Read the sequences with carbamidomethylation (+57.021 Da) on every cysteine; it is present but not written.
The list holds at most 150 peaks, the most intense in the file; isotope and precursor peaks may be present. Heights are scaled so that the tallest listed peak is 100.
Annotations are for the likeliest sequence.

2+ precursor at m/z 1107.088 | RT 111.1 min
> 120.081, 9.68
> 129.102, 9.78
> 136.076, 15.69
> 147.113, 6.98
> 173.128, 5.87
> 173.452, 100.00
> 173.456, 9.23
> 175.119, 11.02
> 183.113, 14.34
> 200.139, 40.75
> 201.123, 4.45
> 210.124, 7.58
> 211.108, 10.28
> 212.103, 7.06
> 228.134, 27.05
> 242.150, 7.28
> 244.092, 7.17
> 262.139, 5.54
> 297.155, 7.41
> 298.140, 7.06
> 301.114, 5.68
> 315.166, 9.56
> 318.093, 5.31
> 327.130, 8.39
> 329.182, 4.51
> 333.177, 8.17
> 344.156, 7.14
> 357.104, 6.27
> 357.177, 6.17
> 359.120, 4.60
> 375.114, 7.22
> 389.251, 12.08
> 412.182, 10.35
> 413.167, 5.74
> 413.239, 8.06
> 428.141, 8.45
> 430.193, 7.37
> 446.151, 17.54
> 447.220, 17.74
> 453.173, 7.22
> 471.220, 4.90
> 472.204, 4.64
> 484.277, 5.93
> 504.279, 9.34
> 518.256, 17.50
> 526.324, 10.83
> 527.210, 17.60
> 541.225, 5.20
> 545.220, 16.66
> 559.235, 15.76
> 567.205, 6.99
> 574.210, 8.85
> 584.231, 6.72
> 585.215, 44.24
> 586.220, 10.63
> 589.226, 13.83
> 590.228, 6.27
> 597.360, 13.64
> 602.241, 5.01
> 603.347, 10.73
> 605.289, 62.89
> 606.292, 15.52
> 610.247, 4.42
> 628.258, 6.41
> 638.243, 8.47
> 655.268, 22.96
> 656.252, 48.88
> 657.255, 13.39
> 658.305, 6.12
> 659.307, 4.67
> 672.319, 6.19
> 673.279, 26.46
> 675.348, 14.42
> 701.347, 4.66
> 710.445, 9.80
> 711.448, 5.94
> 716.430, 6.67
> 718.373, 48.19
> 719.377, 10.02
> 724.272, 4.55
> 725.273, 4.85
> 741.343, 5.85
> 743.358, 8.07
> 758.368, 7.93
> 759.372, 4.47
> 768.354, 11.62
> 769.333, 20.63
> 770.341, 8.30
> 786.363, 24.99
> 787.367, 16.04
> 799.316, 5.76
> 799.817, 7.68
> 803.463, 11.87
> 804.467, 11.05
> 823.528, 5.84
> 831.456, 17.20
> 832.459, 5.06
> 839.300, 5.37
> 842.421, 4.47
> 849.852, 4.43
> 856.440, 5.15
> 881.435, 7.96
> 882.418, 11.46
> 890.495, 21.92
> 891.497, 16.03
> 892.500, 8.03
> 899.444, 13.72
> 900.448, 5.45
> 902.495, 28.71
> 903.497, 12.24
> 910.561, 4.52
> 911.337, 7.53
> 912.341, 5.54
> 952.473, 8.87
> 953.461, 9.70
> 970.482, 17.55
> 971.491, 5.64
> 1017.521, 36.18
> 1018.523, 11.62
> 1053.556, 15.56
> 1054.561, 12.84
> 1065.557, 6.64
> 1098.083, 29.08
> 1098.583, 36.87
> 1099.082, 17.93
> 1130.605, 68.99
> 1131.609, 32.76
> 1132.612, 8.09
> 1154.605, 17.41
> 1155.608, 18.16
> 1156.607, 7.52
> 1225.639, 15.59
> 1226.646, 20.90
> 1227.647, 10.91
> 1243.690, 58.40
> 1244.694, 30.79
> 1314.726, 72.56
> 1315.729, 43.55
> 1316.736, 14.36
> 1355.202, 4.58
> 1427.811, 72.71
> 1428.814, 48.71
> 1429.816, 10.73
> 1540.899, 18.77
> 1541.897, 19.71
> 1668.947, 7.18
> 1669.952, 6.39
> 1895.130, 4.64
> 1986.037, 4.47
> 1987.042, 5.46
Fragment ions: 147.113 y(1)+, 262.139 y(2)+, 333.177 y(3)+, 447.220 y(4)+, 518.256 y(5)+, 605.289 y(6)+, 718.373 y(7)+, 831.456 y(8)+, 902.495 y(9)+, 1017.521 y(10)+, 1130.605 y(11)+, 1243.690 y(12)+, 1314.726 y(13)+, 1427.811 y(14)+, 1540.899 y(15)+, 1668.947 y(17)+, 1986.037 y(20)+, 228.134 b(2)+, 315.166 b(3)+, 430.193 b(4)+, 545.220 b(5)+, 602.241 b(6)+, 673.279 b(7)+, 786.363 b(8)+, 899.444 b(9)+, 970.482 b(10)+, 129.102 y(1)-H2O+, 701.347 y(7)-NH3+, 210.124 b(2)-H2O+, 211.108 b(2)-NH3+, 297.155 b(3)-H2O+, 298.140 b(3)-NH3+, 412.182 b(4)-H2O+, 413.167 b(4)-NH3+, 527.210 b(5)-H2O+, 584.231 b(6)-H2O+, 585.215 b(6)-NH3+, 655.268 b(7)-H2O+, 656.252 b(7)-NH3+, 768.354 b(8)-H2O+, 769.333 b(8)-NH3+, 881.435 b(9)-H2O+, 882.418 b(9)-NH3+, 952.473 b(10)-H2O+, 953.461 b(10)-NH3+, 1065.557 b(11)-H2O+, 200.139 a(2)+, 758.368 a(8)+, 1098.083 precursor-H2O++, 173.128 int(IS-CO), 183.113 int(IS-H2O), 201.123 int(IS), 242.150 int(GAI), 244.092 int(DGA), 301.114 int(NAD), 318.093 int(SDD), 344.156 int(SANA), 357.177 int(DGAI), 359.120 int(DDGA), 375.114 int(SDDG), 413.239 int(AIID), 586.220 b(6)-NH3+ M+1, 606.292 y(6)+ M+1, 657.255 b(7)-NH3+ M+1, 719.377 y(7)+ M+1, 759.372 a(8)+ M+1, 770.341 b(8)-NH3+ M+1, 787.367 b(8)+ M+1, 832.459 y(8)+ M+1, 900.448 b(9)+ M+1, 903.497 y(9)+ M+1, 971.491 b(10)+ M+1, 1018.523 y(10)+ M+1, 1098.583 precursor-H2O++ M+1, 1099.082 precursor-H2O++ M+2, 1131.609 y(11)+ M+1, 1132.612 y(11)+ M+2, 1244.694 y(12)+ M+1, 1315.729 y(13)+ M+1, 1316.736 y(13)+ M+2, 1428.814 y(14)+ M+1, 1429.816 y(14)+ M+2, 1541.897 y(15)+ M+1, 1669.952 y(17)+ M+1, 1987.042 y(20)+ M+1
Top hit: QVSDDGAILAIIDAIISANADK
Conf.: high
PTMs: none
Calculated mass: 2212.1587 Da
Matched intensity: 69%
Source protein: Aspartyl/glutamyl-tRNA(Asn/Gln) amidotransferase subunit B (gatB, A0AA86ALF9)
Organism: Sulfurospirillum multivorans
Observed mass: 2212.161 Da
Order not fixed by the main ion series: Q1-V2

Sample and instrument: Species listed for the study: Sulfurospirillum multivorans and Sulfurospirillum cavolei NBRC 109482. Conditions of this sample: material: cells; extract: crude extract, short SDS gel cleanup. Peptides were generated by digestion with trypsin. Spectra were acquired by HCD fragmentation; the instrument was Orbitrap Fusion.